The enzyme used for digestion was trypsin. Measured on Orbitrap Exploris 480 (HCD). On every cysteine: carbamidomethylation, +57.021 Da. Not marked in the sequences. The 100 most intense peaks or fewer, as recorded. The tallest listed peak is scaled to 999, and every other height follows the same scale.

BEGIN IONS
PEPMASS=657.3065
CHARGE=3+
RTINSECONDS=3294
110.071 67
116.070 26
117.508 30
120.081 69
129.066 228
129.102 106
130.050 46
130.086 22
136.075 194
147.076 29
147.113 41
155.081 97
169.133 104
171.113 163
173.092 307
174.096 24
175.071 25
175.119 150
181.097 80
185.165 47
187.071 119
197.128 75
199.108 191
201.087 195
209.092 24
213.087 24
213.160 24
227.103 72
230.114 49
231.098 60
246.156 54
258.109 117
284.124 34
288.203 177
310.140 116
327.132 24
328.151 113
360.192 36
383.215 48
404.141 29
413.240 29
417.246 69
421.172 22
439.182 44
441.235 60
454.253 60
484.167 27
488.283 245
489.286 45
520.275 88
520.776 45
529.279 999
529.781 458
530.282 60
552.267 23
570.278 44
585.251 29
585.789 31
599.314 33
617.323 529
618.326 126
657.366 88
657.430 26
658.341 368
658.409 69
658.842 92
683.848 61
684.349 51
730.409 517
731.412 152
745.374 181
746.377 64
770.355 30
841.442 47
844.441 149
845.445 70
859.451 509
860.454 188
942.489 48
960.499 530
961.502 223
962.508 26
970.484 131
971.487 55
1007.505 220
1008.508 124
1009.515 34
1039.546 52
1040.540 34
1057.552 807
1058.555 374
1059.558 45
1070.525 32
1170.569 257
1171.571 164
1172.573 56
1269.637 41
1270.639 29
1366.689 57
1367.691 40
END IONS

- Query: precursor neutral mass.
  Using (m/z − 1.00728) × 3, the mass is 1968.898 Da.

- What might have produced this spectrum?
  - AESSDNPVYYVQYAHAR (0.99)

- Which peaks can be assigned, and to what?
  - Imm-H, 110.071
- Imm-Y, 136.075
- a2, 173.092
- a2 13C, 174.096
- y1, 175.119
- b2, 201.087
- y2, 246.156
- int DNP, 327.132
- int PVY, 360.192
- y3, 383.215
- int SSDN, 404.141
- y4, 454.253
- y9^2+, 585.789
- y11^2+, 683.848
- y11^2+ 13C, 684.349
- y6, 745.374
- y6 13C, 746.377
- y7, 844.441
- y7 13C, 845.445
- y8, 1007.505
- y8 13C, 1008.508
- y8 13C2, 1009.515
- y9, 1170.569
- y9 13C, 1171.571
- y9 13C2, 1172.573
- y10, 1269.637
- y10 13C, 1270.639
- y11, 1366.689
- y11 13C, 1367.691
Probable second peptide in the scan: AGEPTELEAELR, charge 2, m/z 657.83; its peaks: b2 129.066, b3 258.109, y2 288.203, y3 417.246, y4 488.283, b6 585.251, y5 617.323, y6 730.409, y7 859.451, y8 960.499, y9 1057.552